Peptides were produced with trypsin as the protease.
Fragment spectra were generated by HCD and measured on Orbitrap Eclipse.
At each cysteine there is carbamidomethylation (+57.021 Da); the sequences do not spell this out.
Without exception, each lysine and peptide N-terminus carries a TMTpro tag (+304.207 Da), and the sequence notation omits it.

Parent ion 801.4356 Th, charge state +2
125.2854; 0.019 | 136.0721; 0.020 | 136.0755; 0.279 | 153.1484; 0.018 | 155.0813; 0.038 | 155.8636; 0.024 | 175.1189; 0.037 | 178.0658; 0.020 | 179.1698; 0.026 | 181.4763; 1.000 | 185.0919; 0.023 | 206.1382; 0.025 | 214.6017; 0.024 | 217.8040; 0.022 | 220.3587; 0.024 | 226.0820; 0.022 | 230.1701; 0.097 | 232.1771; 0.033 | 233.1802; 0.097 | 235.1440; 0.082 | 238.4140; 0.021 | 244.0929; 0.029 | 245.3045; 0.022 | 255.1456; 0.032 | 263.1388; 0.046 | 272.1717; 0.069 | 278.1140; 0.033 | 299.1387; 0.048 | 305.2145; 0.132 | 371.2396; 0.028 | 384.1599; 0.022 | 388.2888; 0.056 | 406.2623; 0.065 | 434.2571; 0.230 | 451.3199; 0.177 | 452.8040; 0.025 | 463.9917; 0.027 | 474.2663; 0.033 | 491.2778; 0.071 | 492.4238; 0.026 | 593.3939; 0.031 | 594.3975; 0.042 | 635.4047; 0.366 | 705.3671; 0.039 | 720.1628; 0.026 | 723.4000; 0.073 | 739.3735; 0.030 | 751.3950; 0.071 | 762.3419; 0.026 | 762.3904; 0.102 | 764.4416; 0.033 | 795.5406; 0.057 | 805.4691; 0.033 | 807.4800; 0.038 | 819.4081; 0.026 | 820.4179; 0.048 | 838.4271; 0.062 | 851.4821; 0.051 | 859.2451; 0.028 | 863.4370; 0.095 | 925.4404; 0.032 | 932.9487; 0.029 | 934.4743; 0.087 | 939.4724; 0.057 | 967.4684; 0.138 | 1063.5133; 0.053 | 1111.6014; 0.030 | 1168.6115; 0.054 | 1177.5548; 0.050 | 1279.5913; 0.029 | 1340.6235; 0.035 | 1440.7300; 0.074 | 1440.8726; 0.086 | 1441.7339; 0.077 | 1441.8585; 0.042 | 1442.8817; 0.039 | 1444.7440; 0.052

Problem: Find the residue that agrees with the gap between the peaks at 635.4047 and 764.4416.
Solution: Gap of 129.0369 observed, consistent with residue mass 129.0426 for glutamate (E).

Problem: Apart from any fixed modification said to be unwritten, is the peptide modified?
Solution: No.

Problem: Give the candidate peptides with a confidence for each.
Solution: EGPYSEPSK
Certainty: near certain, 99%

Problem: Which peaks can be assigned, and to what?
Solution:
* 635.4047 = y3
* 136.0755 = immonium Y
* 434.2571 = b1
* 451.3199 = y1
* 967.4684 = b6
* 305.2145 = tag ion
* 723.4000 = a4
* 751.3950 = b4
* 491.2778 = b2
* 406.2623 = a1
* 838.4271 = b5
* 939.4724 = a6
* 1168.6115 = y8
* 851.4821 = y5
* 820.4179 = b5-H2O
* 764.4416 = y4
* 1111.6014 = y7

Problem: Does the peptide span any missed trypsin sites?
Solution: No site was missed.

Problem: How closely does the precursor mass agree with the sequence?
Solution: The computed m/z is 801.4370; the error is therefore -1.7 ppm.